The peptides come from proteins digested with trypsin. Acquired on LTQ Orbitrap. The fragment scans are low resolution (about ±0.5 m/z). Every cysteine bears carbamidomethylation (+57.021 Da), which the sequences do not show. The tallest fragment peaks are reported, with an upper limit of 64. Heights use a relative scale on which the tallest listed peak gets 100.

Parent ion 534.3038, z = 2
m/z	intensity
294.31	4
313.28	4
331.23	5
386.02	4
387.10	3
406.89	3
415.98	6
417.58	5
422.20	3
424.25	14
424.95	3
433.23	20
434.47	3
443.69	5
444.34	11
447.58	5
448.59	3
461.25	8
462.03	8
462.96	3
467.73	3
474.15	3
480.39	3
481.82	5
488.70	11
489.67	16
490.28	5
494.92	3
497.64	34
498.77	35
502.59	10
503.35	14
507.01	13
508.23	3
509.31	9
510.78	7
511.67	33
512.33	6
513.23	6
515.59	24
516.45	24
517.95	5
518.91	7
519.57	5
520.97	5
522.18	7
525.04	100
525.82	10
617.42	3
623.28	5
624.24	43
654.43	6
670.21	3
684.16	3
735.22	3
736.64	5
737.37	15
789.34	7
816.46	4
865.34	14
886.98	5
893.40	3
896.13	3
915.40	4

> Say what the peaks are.
ion	m/z
y2	294.31
b3	331.23
y7²⁺	433.23
b4	444.34
p-H2O²⁺	525.04
y5	624.24
y6	737.37
y7	865.34

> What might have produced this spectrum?
TTQIGCLLR(+6)
Posterior probability: 0.98

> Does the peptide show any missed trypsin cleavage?
None were missed.